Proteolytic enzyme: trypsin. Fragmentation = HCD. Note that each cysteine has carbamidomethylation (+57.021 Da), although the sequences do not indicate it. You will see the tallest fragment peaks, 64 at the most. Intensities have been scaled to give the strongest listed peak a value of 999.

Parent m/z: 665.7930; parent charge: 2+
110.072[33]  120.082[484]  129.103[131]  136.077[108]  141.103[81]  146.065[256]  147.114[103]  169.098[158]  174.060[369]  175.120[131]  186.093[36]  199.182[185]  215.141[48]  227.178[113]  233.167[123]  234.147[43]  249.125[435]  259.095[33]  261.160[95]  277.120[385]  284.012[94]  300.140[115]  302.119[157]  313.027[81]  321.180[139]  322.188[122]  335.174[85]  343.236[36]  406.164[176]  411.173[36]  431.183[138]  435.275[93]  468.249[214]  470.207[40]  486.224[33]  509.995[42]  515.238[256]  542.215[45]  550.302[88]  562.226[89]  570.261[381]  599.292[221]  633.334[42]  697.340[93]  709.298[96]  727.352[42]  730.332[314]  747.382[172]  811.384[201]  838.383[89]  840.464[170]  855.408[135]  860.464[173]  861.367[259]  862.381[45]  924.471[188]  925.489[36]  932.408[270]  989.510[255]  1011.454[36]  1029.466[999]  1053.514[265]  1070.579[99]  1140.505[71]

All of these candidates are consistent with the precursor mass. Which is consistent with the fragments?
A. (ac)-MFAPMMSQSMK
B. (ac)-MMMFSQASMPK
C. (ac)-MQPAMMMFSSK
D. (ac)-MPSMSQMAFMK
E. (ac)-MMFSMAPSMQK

Option: C; peptide: (ac)-MQPAMMMFSSK. Totals of matched b and y ions: 3 for A, 2 for B, 13 for C, 2 for D and 2 for E.

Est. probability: 99%
Fragment assignments: [(1029.466, "y9"), (120.082, "immonium F"), (570.261, "y10-H2O^2+"), (174.060, "b1"), (730.332, "y6"), (932.408, "y8"), (861.367, "y7"), (146.065, "a1"), (515.238, "y9^2+"), (599.292, "y5"), (468.249, "y4"), (169.098, "internal PA"), (302.119, "b2"), (321.180, "y3"), (431.183, "internal PAMM"), (129.103, "y1-H2O"), (300.140, "internal PAM"), (147.114, "y1"), (562.226, "internal PAMMM"), (141.103, "internal PA-CO"), (1140.505, "y10-NH3"), (234.147, "y2"), (470.207, "b4"), (1011.454, "y9-H2O")]